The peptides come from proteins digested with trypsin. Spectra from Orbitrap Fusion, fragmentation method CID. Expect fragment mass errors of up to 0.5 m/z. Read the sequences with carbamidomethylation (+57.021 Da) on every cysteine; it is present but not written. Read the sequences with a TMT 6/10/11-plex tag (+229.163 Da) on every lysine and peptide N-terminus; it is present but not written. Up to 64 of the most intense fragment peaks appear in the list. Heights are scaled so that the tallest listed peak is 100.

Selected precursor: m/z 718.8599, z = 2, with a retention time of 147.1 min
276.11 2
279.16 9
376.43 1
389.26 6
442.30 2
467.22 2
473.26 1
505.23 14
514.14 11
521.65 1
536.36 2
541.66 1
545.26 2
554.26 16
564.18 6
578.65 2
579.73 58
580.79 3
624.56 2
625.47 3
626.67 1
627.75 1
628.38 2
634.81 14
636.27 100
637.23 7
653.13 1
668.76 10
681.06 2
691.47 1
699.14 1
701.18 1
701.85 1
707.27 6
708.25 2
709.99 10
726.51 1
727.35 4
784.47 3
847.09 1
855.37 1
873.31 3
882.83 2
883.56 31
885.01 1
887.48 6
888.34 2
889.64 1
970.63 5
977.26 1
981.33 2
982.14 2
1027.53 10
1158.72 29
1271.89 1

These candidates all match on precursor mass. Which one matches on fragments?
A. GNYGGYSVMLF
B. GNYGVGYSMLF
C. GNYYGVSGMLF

C

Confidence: 0.99
Assigned peaks:
279.16  y2
467.22  y4
554.26  y5
873.31  y8
564.18  b3
727.35  b4
784.47  b5
883.56  b6
970.63  b7
1027.53  b8
1158.72  b9
709.99  p-H2O 2+